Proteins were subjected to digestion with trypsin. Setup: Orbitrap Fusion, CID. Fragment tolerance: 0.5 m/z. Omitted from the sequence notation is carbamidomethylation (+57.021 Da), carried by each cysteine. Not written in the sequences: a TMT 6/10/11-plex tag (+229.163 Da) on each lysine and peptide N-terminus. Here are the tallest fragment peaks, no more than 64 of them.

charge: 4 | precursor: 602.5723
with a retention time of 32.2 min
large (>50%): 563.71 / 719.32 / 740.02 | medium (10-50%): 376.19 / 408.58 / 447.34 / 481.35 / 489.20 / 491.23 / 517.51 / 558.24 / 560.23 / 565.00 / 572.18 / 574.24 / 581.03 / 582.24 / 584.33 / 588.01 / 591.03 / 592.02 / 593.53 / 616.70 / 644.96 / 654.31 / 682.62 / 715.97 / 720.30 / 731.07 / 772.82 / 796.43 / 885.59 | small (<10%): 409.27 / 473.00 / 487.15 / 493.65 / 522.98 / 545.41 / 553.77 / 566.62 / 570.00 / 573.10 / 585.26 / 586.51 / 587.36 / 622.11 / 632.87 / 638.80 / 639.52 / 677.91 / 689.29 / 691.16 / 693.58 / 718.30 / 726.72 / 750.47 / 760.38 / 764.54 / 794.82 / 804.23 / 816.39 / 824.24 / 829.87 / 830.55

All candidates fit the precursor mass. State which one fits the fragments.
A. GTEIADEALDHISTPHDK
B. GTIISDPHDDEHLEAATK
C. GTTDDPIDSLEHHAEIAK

(C)

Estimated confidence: firm, 99%
Matched peaks: 376.19 -> y(1), 447.34 -> y(2), 560.23 -> y(3), 689.29 -> y(4), 760.38 -> y(5), 638.80 -> y(9)++, 682.62 -> y(10)++, 740.02 -> y(11)++, 796.43 -> y(12)++, 563.71 -> y(13)+++, 489.20 -> b(3), 719.32 -> b(5), 816.39 -> b(6), 720.30 -> b(5) 13C